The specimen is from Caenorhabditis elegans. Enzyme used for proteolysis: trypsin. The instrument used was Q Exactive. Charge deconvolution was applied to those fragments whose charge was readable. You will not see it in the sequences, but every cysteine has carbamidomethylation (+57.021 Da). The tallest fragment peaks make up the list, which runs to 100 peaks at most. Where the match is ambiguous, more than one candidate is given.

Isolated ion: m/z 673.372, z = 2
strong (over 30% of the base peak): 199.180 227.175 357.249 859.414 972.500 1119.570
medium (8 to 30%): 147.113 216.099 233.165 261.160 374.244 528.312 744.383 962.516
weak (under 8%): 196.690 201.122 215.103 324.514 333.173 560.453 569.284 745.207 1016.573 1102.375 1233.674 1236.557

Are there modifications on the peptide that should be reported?
No modifications to list.

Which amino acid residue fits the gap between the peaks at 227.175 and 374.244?
Observed 147.069, residue mass 147.068, matched to phenylalanine (F).

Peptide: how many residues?
Number of residues: 12.

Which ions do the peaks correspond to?
mz,ion
147.113,y1 +K
357.249,y3 +PL
528.312,y5 +GN
744.383,y7 +TD
859.414,y8 +D
972.500,y9 +L
1119.570,y10 +F
227.175,b2 +IL
374.244,b3 +F
199.180,a2
233.165,int. LF-CO
261.160,int. LF

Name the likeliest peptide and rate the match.
- ILFLDTDGNPLK | 99%

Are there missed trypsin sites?
No, none.

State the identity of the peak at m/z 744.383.
m/z 744.383 is identified as y7, representing the last 7 residues (TDGNPLK), charge 1+.